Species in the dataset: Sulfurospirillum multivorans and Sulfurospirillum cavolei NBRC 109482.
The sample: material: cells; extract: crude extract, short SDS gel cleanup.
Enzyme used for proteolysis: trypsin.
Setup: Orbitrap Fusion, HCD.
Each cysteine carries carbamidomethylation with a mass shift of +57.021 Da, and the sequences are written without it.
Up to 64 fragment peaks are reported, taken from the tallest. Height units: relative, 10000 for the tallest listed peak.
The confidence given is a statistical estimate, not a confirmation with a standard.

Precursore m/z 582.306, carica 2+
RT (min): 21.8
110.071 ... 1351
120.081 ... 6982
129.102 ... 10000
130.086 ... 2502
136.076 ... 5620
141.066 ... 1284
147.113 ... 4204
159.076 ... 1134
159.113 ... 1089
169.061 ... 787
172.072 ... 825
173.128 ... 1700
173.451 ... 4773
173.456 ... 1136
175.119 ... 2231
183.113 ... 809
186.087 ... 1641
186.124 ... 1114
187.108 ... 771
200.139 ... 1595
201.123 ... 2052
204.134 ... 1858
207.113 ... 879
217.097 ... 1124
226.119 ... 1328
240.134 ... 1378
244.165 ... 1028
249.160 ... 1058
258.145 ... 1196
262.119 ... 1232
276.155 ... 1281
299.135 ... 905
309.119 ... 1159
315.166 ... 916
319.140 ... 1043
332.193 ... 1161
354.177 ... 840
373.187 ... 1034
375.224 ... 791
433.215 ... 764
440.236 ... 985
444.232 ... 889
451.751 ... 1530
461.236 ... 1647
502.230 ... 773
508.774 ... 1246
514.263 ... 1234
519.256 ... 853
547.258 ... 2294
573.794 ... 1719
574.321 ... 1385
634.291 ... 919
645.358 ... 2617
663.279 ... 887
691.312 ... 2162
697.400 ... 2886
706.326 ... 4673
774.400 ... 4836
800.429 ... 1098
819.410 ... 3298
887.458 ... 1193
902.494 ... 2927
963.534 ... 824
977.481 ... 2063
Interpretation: FNKEALEQGK (firm, 99%)
Modifications: none
Matched intensity: 43%
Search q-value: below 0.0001
Taxon: Sulfurospirillum multivorans
Fragment annotation:
110.071 ... 1351 [unknown]
120.081 ... 6982 [Imm-F]
129.102 ... 10000 [y(1)-H2O]
130.086 ... 2502 [y(1)-NH3]
136.076 ... 5620 [unknown]
141.066 ... 1284 [unknown]
147.113 ... 4204 [y(1)]
159.076 ... 1134 [unknown]
159.113 ... 1089 [unknown]
169.061 ... 787 [unknown]
172.072 ... 825 [unknown]
173.128 ... 1700 [unknown]
173.451 ... 4773 [unknown]
173.456 ... 1136 [unknown]
175.119 ... 2231 [unknown]
183.113 ... 809 [unknown]
186.087 ... 1641 [unknown]
186.124 ... 1114 [y(2)-H2O]
187.108 ... 771 [y(2)-NH3]
200.139 ... 1595 [unknown]
201.123 ... 2052 [unknown]
204.134 ... 1858 [y(2)]
207.113 ... 879 [unknown]
217.097 ... 1124 [unknown]
226.119 ... 1328 [unknown]
240.134 ... 1378 [unknown]
244.165 ... 1028 [unknown]
249.160 ... 1058 [unknown]
258.145 ... 1196 [unknown]
262.119 ... 1232 [b(2)]
276.155 ... 1281 [unknown]
299.135 ... 905 [unknown]
309.119 ... 1159 [unknown]
315.166 ... 916 [y(3)-NH3]
319.140 ... 1043 [unknown]
332.193 ... 1161 [y(3)]
354.177 ... 840 [unknown]
373.187 ... 1034 [b(3)-NH3]
375.224 ... 791 [unknown]
433.215 ... 764 [unknown]
440.236 ... 985 [unknown]
444.232 ... 889 [unknown]
451.751 ... 1530 [y(8)^2+]
461.236 ... 1647 [y(4)]
502.230 ... 773 [b(4)-NH3]
508.774 ... 1246 [y(9)^2+]
514.263 ... 1234 [unknown]
519.256 ... 853 [b(4)]
547.258 ... 2294 [unknown]
573.794 ... 1719 [parent-NH3^2+]
574.321 ... 1385 [y(5)]
634.291 ... 919 [unknown]
645.358 ... 2617 [y(6)]
663.279 ... 887 [unknown]
691.312 ... 2162 [unknown]
697.400 ... 2886 [unknown]
706.326 ... 4673 [unknown]
774.400 ... 4836 [y(7)]
800.429 ... 1098 [unknown]
819.410 ... 3298 [unknown]
887.458 ... 1193 [unknown]
902.494 ... 2927 [y(8)]
963.534 ... 824 [unknown]
977.481 ... 2063 [unknown]